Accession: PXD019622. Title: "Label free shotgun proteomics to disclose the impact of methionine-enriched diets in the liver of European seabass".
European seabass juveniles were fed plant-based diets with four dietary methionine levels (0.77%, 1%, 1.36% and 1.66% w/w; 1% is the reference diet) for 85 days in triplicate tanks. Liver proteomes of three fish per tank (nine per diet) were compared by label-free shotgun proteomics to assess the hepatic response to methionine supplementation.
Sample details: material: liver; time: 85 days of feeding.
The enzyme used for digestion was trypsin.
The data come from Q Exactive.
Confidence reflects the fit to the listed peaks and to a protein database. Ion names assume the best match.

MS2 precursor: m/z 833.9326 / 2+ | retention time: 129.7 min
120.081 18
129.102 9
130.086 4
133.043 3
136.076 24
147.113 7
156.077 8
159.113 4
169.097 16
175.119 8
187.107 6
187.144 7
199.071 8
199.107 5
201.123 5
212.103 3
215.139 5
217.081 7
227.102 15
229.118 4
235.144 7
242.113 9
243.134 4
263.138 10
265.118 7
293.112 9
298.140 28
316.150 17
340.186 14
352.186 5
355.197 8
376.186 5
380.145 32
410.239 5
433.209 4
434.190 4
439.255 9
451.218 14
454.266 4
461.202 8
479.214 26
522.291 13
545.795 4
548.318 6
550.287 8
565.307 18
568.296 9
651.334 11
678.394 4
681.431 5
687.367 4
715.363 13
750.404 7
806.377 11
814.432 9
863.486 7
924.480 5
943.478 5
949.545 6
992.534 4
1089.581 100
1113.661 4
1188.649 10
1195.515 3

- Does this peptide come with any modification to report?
  None to report.

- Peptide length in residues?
  Its length is 14 residues.

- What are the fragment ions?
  {"y1+": 147.113, "y4+": 522.291, "y5+": 651.334, "y6+": 750.404, "y7+": 863.486, "y8+": 992.534, "y9+": 1089.581, "y10+": 1188.649, "b2+": 187.107, "b3+": 316.150, "b4+": 479.214, "y1-H2O+": 129.102, "y1-NH3+": 130.086, "b2-H2O+": 169.097, "b3-H2O+": 298.140, "b4-H2O+": 461.202, "a2+": 159.113, "a4+": 451.218, "int(SE-H2O)": 199.071, "int(PE-CO)": 199.107, "int(VE-CO)": 201.123, "int(EI-CO)": 215.139, "int(SE)": 217.081, "int(PE)": 227.102, "int(VE)": 229.118, "int(YV-CO)": 235.144, "int(EI)": 243.134, "int(YV)": 263.138, "int(EY-CO)": 265.118, "int(EY)": 293.112, "int(PEI)": 340.186, "int(VEF)": 376.186, "int(SEY)": 380.145, "int(VPEI)": 439.255, "int(PEIVE)": 568.296, "int(PEIVEF)": 715.363, "imm F": 120.081, "imm Y": 136.076}

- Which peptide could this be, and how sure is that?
  VSEYVPEIVEFVEK (99%)

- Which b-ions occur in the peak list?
  b2, b3 and b4.

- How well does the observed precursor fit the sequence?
  Theoretical m/z 833.9324; mass error +0.3 ppm.

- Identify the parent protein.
  Cysteine--tRNA ligase, cytoplasmic (cars1, A0A8C4EUS7), residues 330 to 343.

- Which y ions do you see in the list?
  y1, y4, y5, y6, y7, y8, y9 and y10.